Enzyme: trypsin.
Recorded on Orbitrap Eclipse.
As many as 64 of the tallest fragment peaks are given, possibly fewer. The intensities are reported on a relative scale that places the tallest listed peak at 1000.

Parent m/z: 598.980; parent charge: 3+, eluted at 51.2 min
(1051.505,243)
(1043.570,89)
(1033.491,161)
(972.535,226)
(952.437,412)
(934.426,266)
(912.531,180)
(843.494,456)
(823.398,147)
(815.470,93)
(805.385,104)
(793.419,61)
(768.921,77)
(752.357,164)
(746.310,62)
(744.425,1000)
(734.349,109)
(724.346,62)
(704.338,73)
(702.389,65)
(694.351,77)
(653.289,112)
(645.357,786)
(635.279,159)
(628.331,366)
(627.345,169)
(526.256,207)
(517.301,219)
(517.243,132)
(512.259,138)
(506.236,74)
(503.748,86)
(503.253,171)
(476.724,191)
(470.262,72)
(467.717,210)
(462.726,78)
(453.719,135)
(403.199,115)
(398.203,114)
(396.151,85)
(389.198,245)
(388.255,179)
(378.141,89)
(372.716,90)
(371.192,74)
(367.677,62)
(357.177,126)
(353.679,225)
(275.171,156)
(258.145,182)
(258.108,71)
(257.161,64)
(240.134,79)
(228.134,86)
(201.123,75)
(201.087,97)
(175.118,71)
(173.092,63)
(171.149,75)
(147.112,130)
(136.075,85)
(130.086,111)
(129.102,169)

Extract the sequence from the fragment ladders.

The neutral mass of the precursor (m/z 598.980, 3+) is 1793.918 Da.

From the C-terminus, the y series, with water plus one proton (19.018) as its origin:
y1 147.112: +128.094 = K
y2 275.171: +128.059 = Q
y3 388.255: +113.084 = L/I
y4 517.301: +129.046 = E
y5 645.357: +128.056 = Q
y6 744.425: +99.068 = V
y7 843.494: +99.069 = V
y8 972.535: +129.041 = E
y9 1043.570: +71.035 = A
From the final y ion to the whole peptide (MH+): 751.36 = residues not identified by this step

b series, N-terminal residue first, counted from a proton (1.007):
b(n) 396.151: +395.144 = residues not identified by this step
b(n) 653.289: +257.138 = perhaps E + K, or R + T (order unknown)
b(n) 752.357: +99.068 = V
b(n) 823.398: +71.041 = A
b(n) 952.437: +129.039 = E
b(n) 1051.505: +99.068 = V

The steps fix [395.144 Da][257.138 Da]VAEVVQELQK, where a mass stands for residues that they leave open. Leu and Ile weigh the same, so both are written L.

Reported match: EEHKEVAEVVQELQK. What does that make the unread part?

395.144 = EEH (calculated 395.144)
257.138 = KE (calculated 257.138)
The whole peptide comes to 1793.916 Da, against 1793.918 measured.

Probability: 99%
Annotated peaks: y6 = 744.43 | y5 = 645.36 | y7 = 843.49 | b8 = 952.44 | y5-NH3 = 628.33 | b8-H2O = 934.43 | b9 = 1051.51 | y8 = 972.54 | y4 = 517.30 | b8-H2O++ = 467.72 | b9++ = 526.26 | b8++ = 476.72 | y2-NH3 = 258.15 | y3 = 388.26 | y1-H2O = 129.10 | y5-H2O = 627.35 | b6 = 752.36 | b9-H2O = 1033.49 | b5-H2O = 635.28 | y2 = 275.17 | b7 = 823.40 | y1 = 147.11 | int(VQE) = 357.18 | b7-H2O++ = 403.20 | b5 = 653.29 | y1-NH3 = 130.09 | b6-H2O = 734.35 | b7-H2O = 805.39 | int(AE) = 201.09 | y6++ = 372.72 | b3-H2O = 378.14 | y9 = 1043.57 | int(VQ) = 228.13 | b3 = 396.15 | y13++ = 768.92 | int(QEL) = 371.19 | b4-H2O = 506.24 | b12++ = 704.34 | int(VQEL) = 470.26 | int(QE) = 258.11 | y2-H2O = 257.16 | int(AE-CO) = 173.09 | b6-H2O++ = 367.68